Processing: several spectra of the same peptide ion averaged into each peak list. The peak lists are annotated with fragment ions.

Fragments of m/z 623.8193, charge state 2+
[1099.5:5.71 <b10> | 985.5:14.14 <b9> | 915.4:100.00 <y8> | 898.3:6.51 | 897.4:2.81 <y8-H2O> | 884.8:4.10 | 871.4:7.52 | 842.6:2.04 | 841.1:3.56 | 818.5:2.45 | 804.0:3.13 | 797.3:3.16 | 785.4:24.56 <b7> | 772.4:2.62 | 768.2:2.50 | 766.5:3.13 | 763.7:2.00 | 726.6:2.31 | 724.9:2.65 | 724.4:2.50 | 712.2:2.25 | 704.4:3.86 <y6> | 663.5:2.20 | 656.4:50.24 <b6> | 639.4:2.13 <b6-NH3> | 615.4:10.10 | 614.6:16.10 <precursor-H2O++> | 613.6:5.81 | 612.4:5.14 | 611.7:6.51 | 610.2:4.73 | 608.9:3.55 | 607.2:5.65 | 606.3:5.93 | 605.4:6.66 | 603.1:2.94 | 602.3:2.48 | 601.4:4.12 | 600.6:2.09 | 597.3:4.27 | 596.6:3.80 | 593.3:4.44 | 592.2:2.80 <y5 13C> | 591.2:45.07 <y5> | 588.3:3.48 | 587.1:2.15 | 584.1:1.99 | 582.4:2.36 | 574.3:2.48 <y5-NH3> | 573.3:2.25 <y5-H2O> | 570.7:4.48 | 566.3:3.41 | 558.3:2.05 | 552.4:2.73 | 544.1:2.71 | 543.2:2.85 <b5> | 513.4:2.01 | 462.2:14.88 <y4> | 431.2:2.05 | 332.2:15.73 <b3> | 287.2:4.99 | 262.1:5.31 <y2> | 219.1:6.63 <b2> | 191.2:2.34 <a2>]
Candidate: AFIPNIESLNE
Estimated probability: 99%
Not ruled out: none
PTMs: none; Molecular formula: C56H87N13O19; Theoretical neutral mass: 1245.6241 Da; Explained intensity: 66%; From protein: Vacuolar protein sorting-associated protein 33 (vps33, Q9P7V6); Residues whose order the peaks leave open: A1-F2, P4-N5, S8-L9

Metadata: In terms of species, the sample is from Schizosaccharomyces pombe. Acquired with CID fragmentation. Fragment m/z values are accurate only to about 0.5.